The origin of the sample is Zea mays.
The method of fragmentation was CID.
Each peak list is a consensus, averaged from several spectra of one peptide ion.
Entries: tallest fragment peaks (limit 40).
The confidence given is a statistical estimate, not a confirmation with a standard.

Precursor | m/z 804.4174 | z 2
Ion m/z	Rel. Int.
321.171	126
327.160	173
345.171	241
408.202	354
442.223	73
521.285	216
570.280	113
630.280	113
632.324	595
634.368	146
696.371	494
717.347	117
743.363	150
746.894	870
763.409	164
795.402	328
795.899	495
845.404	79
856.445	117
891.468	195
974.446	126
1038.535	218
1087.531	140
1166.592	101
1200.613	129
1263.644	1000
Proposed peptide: DTKPQFQEIISSSK - very strong
Modified residues: none
Elemental formula: C70H114N18O25
Calculated mass: 1606.8203 Da
Explained intensity: 98%
Protein match: ATP synthase subunit alpha, chloroplastic (atpA, P05022)
Residues: 467-480
Protein's organism: Zea mays
Stretches of unproven order: S12-K14
Peak labels:
321.17 y3
327.16 b3-H2O
345.17 b3
408.20 y4
442.22 b4
521.29 y5
570.28 b5
630.28 int(PQFQE)
632.32 y11(2+)
634.37 y6
696.37 y12(2+)
717.35 b6
743.36 int(PQFQEI)
746.89 y13(2+)
763.41 y7
795.40 parent-H2O(2+)
795.90 parent-NH3(2+)
845.40 b7
891.47 y8
974.45 b8
1038.54 y9
1087.53 b9
1166.59 y10
1200.61 b10
1263.64 y11